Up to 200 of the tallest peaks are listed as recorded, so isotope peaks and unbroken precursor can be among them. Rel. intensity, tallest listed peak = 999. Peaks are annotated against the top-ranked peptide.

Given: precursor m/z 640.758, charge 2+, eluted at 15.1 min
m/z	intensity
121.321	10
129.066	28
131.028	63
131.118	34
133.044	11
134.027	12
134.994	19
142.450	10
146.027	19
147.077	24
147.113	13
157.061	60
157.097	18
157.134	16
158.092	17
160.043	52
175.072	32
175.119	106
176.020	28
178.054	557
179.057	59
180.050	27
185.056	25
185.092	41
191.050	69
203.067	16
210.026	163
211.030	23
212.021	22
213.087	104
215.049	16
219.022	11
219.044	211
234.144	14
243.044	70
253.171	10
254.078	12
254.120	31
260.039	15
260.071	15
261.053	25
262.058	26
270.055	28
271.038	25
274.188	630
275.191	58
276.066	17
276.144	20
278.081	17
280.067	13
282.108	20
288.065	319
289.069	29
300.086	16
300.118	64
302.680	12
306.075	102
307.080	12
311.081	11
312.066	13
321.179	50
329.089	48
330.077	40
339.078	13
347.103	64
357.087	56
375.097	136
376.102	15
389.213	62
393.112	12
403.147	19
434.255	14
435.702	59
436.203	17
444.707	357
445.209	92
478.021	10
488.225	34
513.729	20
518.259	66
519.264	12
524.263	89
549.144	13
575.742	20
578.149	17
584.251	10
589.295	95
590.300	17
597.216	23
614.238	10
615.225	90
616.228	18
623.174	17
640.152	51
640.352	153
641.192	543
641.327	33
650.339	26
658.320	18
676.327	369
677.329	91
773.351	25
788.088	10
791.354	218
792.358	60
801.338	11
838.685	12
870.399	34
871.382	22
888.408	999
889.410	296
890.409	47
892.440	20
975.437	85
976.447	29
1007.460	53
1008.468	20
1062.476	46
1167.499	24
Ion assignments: 175.12 [y1+], 274.19 [y2+], 389.21 [y3+], 518.26 [y4+], 589.30 [y5+], 676.33 [y6+], 791.35 [y7+], 888.41 [y8+], 444.71 [y8++], 975.44 [y9+], 488.23 [y9++], 1062.48 [y10+], 219.04 [b2+], 306.08 [b3+], 393.11 [b4+], 158.09 [y1-NH3+], 658.32 [y6-H2O+], 773.35 [y7-H2O+], 870.40 [y8-H2O+], 871.38 [y8-NH3+], 435.70 [y8-H2O++], 288.07 [b3-H2O+], 375.10 [b4-H2O+], 191.05 [a2+], 278.08 [a3+], 147.08 [internal-SS-CO], 157.06 [internal-SS-H2O], 157.10 [internal-SP-CO], 175.07 [internal-SS], 185.06 [internal-DS-H2O], 185.09 [internal-SP], 203.07 [internal-DS], 213.09 [internal-PD], 282.11 [internal-SPD-H2O], 300.12 [internal-SPD], 403.15 [internal-DSAE], 615.23 [internal-PDSAED], 275.19 [y2+ iso1], 289.07 [b3-H2O+ iso1], 307.08 [b3+ iso1], 376.10 [b4-H2O+ iso1], 436.20 [y8-H2O++ iso1], 445.21 [y8++ iso1], 519.26 [y4+ iso1], 590.30 [y5+ iso1], 616.23 [internal-PDSAED iso1], 677.33 [y6+ iso1], 792.36 [y7+ iso1], 889.41 [y8+ iso1], 890.41 [y8+ iso2], 976.45 [y9+ iso1]
Candidate: CDSSPDSAEDVR - 99%
Mods: none; Bonds covered: 10 of 11; Residues the ladder does not order: C1-D2

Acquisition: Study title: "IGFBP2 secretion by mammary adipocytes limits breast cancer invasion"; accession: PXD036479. The biological source of the sample is Homo sapiens. The sample: material: conditioned medium; extract: GFP-trap immunoprecipitation after DTBP cross-linking. The digestion used trypsin. Acquisition: HCD on Q Exactive HF.